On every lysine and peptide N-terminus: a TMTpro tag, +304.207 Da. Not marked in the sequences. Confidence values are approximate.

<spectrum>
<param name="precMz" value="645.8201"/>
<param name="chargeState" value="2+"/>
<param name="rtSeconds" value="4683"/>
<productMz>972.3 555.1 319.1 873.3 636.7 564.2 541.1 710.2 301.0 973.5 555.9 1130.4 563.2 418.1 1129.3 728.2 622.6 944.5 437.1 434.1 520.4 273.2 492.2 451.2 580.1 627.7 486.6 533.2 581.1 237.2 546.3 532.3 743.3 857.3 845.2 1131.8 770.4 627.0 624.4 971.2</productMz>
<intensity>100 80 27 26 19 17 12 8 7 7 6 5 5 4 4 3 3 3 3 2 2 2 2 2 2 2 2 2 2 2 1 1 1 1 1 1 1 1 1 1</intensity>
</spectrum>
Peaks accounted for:
319.1	y2
418.1	y3
728.2	y5
434.1	b1
563.2	b2
710.2	b3
873.3	b4
972.3	b5
555.1	b6^2
301.0	y2-H2O
944.5	a5
636.7	precursor-H2O^2
973.5	b5 13C
Candidates: {"EEFYVHY": 0.99}
Modified residues: only the fixed ones | Molecular formula: C56[13C]7H84N10[15N]2O17 | Precursor mass error: +0.3 ppm | Share of listed intensity explained: 78% | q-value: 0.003 | Specificity: one end was not made by the enzyme | Residues the ladder does not order: none

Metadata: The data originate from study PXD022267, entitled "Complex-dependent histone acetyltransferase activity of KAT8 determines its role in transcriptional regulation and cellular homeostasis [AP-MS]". The origin of the sample is Homo sapiens. The study examines how the acetyltransferase KAT8 acts within the NSL and MSL complexes in human cells. For this interactome part, FLAG-tagged NSL complex members (KANSL2, KANSL3, KAT8) were immunoprecipitated from THP-1 cells and compared with parental THP-1 cells, four replicates each, multiplexed with TMTpro. The sample: strain: THP-1; material: cells, anti-FLAG immunoprecipitate; treatment: anti-FLAG pull-down; mixed bait: parental, FLAG-KANSL2, FLAG-KANSL3, FLAG-KAT8. Digestion: trypsin. The instrument was Orbitrap Fusion Lumos, and the fragmentation method was CID. Fragment m/z values are accurate only to about 0.5.